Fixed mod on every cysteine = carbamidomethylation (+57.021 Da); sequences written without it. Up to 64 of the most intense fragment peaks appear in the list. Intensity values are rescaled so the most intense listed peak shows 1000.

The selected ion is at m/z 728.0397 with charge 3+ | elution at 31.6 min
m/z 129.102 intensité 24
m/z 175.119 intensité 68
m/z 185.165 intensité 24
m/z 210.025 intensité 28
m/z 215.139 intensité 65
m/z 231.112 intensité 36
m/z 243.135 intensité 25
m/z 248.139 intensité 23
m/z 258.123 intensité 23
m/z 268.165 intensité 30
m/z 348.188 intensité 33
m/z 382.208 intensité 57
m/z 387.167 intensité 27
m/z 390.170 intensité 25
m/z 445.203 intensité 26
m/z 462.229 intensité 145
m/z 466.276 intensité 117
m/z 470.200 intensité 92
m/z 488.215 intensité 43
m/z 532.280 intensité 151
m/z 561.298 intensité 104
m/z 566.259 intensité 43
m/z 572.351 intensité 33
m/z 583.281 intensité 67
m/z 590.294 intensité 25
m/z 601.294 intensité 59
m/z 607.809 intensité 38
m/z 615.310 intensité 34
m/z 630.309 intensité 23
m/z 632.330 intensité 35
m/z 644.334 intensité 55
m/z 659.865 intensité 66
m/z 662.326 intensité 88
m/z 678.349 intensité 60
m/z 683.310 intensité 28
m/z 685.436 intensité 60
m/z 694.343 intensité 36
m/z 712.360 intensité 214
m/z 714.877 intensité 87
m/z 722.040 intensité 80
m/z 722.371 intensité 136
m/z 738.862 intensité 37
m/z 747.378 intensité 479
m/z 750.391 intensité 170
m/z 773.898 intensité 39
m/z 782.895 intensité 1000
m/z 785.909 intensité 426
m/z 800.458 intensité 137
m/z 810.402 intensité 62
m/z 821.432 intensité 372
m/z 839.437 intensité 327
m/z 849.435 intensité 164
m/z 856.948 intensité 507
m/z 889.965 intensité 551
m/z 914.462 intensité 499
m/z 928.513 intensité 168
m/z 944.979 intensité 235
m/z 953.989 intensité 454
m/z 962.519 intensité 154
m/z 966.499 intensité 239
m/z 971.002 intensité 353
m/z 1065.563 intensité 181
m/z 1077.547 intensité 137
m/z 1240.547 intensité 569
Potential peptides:
#1 QFQTIAGLMEGTARPDYKR (99%)
PTMs: none
Calculated monoisotopic mass: 2181.1001 Da
Precursor error: -1.3 ppm
Share of listed intensity explained: 42%
Bonds covered: 10 of 18
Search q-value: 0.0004
Neutral mass: 2181.097 Da
Ion assignments: {"y14^2+": 782.895, "y16^2+": 889.965, "y13^2+": 747.378, "y17^2+": 953.989, "y15^2+": 839.437, "y17-18^2+": 944.979, "y9^2+": 532.280, "precursor-18^3+ isotope": 722.371, "y3": 466.276, "y11^2+": 662.326, "precursor-18^3+": 722.040, "y1": 175.119, "TI internal": 215.139, "y5": 678.349, "b5-17": 601.294, "b4-17": 488.215, "y14-18^2+": 773.898, "y13-17^2+": 738.862, "b3-17": 387.167, "a2": 248.139, "b2-18": 258.123}

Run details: The biological source of the sample is Polytomella sp. SAG 198.80. Sample details: strain: SAG 198.80; material: cells; medium: HBP medium with butyrate (1 gC/L); time: exponential growth phase. The digesting enzyme was trypsin. Spectra from Q Exactive HF.